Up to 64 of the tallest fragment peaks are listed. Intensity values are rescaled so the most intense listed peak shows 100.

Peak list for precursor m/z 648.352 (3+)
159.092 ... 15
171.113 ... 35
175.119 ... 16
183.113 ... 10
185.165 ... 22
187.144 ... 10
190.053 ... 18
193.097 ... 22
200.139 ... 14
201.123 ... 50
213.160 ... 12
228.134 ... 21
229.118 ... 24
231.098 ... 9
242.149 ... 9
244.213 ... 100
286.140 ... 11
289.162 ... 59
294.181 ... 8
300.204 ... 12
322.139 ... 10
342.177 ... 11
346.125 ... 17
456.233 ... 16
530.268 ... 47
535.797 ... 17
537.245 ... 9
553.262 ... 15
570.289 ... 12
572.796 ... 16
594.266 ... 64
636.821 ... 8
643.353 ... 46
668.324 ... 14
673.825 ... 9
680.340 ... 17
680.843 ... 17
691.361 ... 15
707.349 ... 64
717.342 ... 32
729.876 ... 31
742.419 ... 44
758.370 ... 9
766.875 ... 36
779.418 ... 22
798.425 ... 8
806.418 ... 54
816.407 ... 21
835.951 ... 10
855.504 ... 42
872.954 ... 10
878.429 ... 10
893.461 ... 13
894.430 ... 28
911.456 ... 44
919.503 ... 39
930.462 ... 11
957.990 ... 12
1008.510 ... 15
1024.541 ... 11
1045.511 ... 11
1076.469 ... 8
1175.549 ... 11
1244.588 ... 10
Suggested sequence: IDGVNALNNILVIGM[Oxidation]TNR
Estimated confidence: 99%
Other possibilities: -
Mods: oxidation on M15; Elemental formula: C82H143N25O27S; Matched intensity: 48%; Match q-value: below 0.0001; Protein: Vesicle-fusing ATPase (EHI_004640, C4LYS4); Residues: 347-364; Protein's organism: Entamoeba histolytica; Precursor neutral mass: 1942.034 Da; Order not shown by the fragments: I1-D2, V4-A6, L7-N9, M15-T16
Annotated peaks:
* 594.266 = y5
* 707.349 = y6
* 289.162 = y2
* 806.418 = y7
* 201.123 = a2
* 530.268 = y5-CH4SO
* 643.353 = y6-CH4SO
* 742.419 = y7-CH4SO
* 911.456 = b9
* 855.504 = y8-CH4SO
* 919.503 = y8
* 894.430 = b9-NH3
* 229.118 = b2
* 175.119 = y1
* 553.262 = b6-NH3
* 570.289 = b6
* 342.177 = int LNN
* 1024.541 = b10
* 286.140 = b3
* 537.245 = y4

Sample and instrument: Source species: Entamoeba histolytica HM-1:IMSS. Sample details: strain: HM-1:IMSS; material: trophozoites; genotype: HA-EhRacM overexpression; treatment: DSP crosslinking; medium: BIS medium; extract: anti-HA co-immunoprecipitation eluate. The peptides result from digestion with trypsin. Note that the instrument was Orbitrap Fusion Lumos.